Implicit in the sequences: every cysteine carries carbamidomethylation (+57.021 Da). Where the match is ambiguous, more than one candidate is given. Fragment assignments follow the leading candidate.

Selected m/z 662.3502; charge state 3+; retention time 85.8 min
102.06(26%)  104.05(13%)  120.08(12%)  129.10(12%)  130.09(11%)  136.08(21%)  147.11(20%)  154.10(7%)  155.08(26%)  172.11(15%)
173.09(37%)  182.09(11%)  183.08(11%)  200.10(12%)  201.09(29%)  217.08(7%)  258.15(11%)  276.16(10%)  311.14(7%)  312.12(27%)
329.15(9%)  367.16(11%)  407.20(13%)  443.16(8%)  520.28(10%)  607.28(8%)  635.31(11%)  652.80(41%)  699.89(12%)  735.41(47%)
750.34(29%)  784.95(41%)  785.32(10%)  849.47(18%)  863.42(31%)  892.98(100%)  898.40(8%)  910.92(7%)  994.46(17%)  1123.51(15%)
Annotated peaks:
102.06	E immonium
173.09	a2
183.08	b2-H2O
201.09	b2
699.89	y11²⁺
735.41	y12²⁺
784.95	y13²⁺
849.47	y14²⁺
892.98	y15²⁺
Top hit: AESEVANLRLELVEQER (confidence 90%)
Modifications: none
Monoisotopic mass: 1984.0225 Da
Explained intensity: 42%
Species: Homo sapiens
Residues the ladder does not order: A1-E2, N7-R17

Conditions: The sample derives from Homo sapiens. Experimental condition: material: saliva; clinical group: healthy. Proteolysis was carried out with trypsin. Which fragmentation method? HCD.